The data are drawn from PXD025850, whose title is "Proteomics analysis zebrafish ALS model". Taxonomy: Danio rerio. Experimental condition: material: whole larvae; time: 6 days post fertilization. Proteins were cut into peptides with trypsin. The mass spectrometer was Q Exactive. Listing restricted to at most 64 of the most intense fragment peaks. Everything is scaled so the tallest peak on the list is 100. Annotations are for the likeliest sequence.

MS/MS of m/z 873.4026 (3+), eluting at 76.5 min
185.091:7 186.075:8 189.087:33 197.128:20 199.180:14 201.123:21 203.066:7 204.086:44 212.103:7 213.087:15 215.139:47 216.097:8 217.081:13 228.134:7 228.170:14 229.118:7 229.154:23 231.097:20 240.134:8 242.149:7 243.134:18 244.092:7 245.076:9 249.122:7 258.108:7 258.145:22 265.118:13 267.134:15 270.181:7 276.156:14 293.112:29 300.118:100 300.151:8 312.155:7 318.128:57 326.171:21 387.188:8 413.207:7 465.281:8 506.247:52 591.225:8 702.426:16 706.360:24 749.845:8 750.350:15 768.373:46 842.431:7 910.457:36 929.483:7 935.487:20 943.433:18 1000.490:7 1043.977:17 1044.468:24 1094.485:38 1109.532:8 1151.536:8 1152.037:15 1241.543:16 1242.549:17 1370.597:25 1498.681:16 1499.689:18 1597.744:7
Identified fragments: b2 (189.087), internal IT-H2O (197.128), internal TV (201.123), internal SD (203.066), internal TE-H2O (213.087), internal IT (215.139), internal TD (217.081), internal VK (228.170), internal TE (231.097), internal EI (243.134), internal ED (245.076), internal FT (249.122), y2-H2O (258.145), y2 (276.156), b3-H2O (300.118), b3 (318.128), y3-H2O (387.188), b4-H2O (413.207), y4 (506.247), y6 (706.360), y13 2+ (749.845), y13 2+ M+1 (750.350), y8 (910.457), y19 2+ (1043.977), y20 2+ (1094.485), y11 (1241.543), y11 M+1 (1242.549), y12 (1370.597), y13 (1498.681), y13 M+1 (1499.689), y14 (1597.744)
Peptide call: STEITSDATDVKEDTDGFTVTEEK - 99%
PTMs: none
Chemical formula: C108H172N26O49
Theoretical neutral mass: 2617.1766 Da
Explained intensity: 62%
Cleavages seen: 12 of 23
From protein: Uncharacterized protein si:ch211-266g18.10 isoform X1 (si:ch211-266g18.10, A0A8M9P0E4)
Location: 854-877
Neutral mass: 2617.186 Da
Order not fixed by the main ion series: S1-T2, S6-D10, D14-D16, G17-F18, T19-V20, T21-E22, E23-K24